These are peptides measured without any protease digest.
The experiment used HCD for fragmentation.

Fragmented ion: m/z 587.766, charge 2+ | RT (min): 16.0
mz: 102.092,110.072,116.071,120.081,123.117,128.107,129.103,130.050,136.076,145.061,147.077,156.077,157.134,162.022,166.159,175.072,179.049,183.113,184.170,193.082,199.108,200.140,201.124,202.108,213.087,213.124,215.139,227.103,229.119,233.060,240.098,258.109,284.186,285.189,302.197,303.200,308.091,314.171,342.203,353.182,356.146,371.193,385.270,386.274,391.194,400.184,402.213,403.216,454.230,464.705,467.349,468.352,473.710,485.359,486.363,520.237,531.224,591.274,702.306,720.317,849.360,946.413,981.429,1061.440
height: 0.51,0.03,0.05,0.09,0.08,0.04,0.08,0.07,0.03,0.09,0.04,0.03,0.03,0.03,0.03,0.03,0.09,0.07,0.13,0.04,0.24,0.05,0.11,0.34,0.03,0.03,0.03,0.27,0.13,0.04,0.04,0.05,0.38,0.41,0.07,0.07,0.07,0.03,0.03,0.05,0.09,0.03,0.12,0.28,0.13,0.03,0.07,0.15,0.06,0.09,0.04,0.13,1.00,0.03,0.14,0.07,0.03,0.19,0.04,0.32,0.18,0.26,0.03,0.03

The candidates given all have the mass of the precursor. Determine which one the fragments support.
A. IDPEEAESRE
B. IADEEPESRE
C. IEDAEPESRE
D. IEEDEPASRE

A = IDPEEAESRE. Ion matches (b and y): 10 for A, 4 for B, 4 for C and 3 for D.

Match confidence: 99%
Ion assignments: 130.050 -> y1-H2O, 201.124 -> a2, 229.119 -> b2, 356.146 -> int PEE, 391.194 -> y3, 464.705 -> y8-H2O++, 473.710 -> y8++, 520.237 -> y4, 531.224 -> y9++, 591.274 -> y5, 702.306 -> y6-H2O, 720.317 -> y6, 849.360 -> y7, 946.413 -> y8, 1061.440 -> y9